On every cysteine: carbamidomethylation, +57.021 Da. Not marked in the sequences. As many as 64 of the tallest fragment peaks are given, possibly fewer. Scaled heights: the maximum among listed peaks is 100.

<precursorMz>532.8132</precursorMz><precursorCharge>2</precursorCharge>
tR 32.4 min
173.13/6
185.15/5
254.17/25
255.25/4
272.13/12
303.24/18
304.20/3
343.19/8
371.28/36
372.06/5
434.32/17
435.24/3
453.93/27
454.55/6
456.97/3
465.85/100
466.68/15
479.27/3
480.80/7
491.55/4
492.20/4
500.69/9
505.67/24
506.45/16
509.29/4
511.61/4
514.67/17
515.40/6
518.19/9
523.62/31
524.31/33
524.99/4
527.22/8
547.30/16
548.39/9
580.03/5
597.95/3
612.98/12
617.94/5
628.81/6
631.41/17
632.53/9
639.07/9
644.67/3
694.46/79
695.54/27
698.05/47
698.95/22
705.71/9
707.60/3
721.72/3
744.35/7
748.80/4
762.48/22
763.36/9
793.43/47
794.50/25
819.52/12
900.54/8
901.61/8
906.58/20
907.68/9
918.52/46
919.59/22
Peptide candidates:
1. GTIVFLMGVK (prob. 99%)
Mass error: +1.7 ppm
Matched intensity: 56%
Backbone bonds with an ion: 8 of 9
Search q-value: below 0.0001
Matched peaks:
y6+: 694.46
y7+: 793.43
b9+: 918.52
b4+: 371.28
prec-H2O++: 524.31
y8++: 453.93
y6+ isotope: 695.54
b3-H2O+: 254.17
y7+ isotope: 794.50
b9+ isotope: 919.59
b7+: 762.48
y8+: 906.58
y3+: 303.24
y4+: 434.32
b6+: 631.41
y5+: 547.30
b8+: 819.52
b3+: 272.13
y8+ isotope: 907.68
b5+: 518.19
b7+ isotope: 763.36
b6+ isotope: 632.53
a4+: 343.19
b9-H2O+: 900.54
b7-H2O+: 744.35
y4+ isotope: 435.24

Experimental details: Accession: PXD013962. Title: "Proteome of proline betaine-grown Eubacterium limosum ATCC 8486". Source organism: Eubacterium limosum. Sample details: strain: ATCC 8486; material: cells; medium: defined medium with 50 mM proline betaine; treatment: growth substrate proline betaine. Digest: trypsin. Spectra from Orbitrap Fusion. Expect fragment mass errors of up to 0.5 m/z.